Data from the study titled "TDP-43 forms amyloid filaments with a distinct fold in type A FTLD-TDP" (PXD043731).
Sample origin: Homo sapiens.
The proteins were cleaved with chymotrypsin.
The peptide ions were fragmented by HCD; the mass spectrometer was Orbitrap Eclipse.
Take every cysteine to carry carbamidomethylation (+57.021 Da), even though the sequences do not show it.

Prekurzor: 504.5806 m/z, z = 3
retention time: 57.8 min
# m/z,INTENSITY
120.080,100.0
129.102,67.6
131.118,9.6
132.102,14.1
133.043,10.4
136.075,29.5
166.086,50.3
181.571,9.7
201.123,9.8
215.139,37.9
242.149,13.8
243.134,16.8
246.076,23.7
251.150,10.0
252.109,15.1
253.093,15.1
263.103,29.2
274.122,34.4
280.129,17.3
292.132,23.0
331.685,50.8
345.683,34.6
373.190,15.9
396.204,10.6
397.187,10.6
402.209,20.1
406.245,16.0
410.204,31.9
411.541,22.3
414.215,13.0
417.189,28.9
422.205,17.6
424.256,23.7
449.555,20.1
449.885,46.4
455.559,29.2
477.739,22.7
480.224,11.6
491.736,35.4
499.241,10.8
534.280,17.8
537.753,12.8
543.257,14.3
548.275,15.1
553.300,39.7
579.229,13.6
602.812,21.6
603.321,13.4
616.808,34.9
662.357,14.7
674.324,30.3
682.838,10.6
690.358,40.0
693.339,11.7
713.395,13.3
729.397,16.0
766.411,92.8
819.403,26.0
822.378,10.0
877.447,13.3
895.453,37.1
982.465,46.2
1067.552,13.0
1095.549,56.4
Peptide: [Gln->pyro-Glu]-QAKLEHEYIHNF
Probability: 99%
Modifications: cyclisation to pyroglutamate on the N-terminus; Formula: C70H98N18O20; Calculated monoisotopic mass: 1510.7205 Da; Matched intensity: 50%; Neutral mass: 1510.720 Da; Order not fixed by the main ion series: Q1-L4
Matched peaks: 120.08: imm F; 136.08: imm Y; 166.09: y1; 215.14: int. LE-CO; 243.13: int. LE; 251.15: int. IH; 252.11: int. HN; 263.10: y2-NH3; 280.13: y2; 345.68: b6^2; 406.25: b4-H2O; 410.20: b7^2; 414.22: int. YIH; 417.19: y3; 424.26: b4; 480.22: y7^2; 491.74: b8^2; 543.26: int. HEYI; 548.28: b9^2; 553.30: b5; 616.81: b10^2; 690.36: b6; 693.34: y5; 819.40: b7; 822.38: y6; 982.47: b8; 1067.55: a9; 1095.55: b9